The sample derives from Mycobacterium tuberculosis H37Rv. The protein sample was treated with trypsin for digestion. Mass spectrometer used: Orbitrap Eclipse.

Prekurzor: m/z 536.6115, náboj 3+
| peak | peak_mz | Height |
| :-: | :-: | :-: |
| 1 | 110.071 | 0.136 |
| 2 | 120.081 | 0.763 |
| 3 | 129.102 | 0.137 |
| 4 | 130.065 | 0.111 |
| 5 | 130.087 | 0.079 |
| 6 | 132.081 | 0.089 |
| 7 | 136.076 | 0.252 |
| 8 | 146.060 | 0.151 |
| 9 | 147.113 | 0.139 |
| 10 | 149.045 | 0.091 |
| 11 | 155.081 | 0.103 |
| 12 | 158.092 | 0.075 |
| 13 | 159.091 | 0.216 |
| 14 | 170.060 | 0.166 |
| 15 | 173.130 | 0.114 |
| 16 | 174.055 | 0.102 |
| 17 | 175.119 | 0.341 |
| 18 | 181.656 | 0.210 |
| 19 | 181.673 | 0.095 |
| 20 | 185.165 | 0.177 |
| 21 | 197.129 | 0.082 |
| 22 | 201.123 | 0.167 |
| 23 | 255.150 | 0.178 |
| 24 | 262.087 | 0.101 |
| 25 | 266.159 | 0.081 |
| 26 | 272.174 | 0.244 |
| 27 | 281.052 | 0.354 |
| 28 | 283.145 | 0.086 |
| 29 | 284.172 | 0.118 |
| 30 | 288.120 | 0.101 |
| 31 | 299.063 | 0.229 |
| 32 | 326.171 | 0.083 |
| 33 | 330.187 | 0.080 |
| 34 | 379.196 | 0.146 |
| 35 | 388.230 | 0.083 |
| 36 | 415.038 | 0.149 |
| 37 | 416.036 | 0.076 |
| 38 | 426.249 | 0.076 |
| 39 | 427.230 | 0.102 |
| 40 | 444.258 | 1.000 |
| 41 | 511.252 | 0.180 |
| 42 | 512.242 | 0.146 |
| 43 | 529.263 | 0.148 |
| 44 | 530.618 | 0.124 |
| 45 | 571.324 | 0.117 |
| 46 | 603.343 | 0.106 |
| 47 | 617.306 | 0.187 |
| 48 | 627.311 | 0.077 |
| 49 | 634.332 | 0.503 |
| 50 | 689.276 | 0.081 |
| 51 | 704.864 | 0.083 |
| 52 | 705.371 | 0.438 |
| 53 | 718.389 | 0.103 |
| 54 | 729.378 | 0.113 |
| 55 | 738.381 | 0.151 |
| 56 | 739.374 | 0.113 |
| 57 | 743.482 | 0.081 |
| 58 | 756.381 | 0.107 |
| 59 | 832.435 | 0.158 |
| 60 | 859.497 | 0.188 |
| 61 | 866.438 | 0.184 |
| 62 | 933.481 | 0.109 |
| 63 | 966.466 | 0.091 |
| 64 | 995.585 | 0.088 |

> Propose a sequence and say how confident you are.
QLTADLNFAW[+3.9949]PTAR
Confidence: high

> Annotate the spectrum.
| m/z | ion |
|---|---|
| 444.258 | y4 |
| 120.081 | imm. F |
| 634.332 | y5 |
| 705.371 | y6 |
| 175.119 | y1 |
| 159.091 | imm. W |
| 617.306 | y5-NH3 |
| 511.252 | b5-H2O |
| 738.381 | b7-H2O |
| 529.263 | b5 |
| 512.242 | b5-NH3 |
| 739.374 | b7-NH3 |
| 756.381 | b7 |
| 427.230 | y4-NH3 |
| 288.120 | internal TAD |
| 326.171 | b3-NH3 |
| 426.249 | y4-H2O |
| 158.092 | y1-NH3 |

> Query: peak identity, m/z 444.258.
It is y4 at m/z 444.258: the last 4 residues (PTAR), charge 1+.

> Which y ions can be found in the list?
y1, y4, y5 and y6.

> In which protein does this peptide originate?
Biotin-dependent long chain acyl-coenzyme A carboxylase beta4 subunit (accD4, O53578), residues 419 to 432.

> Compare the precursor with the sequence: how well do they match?
Theory gives m/z 536.6107; the error is then +1.4 ppm.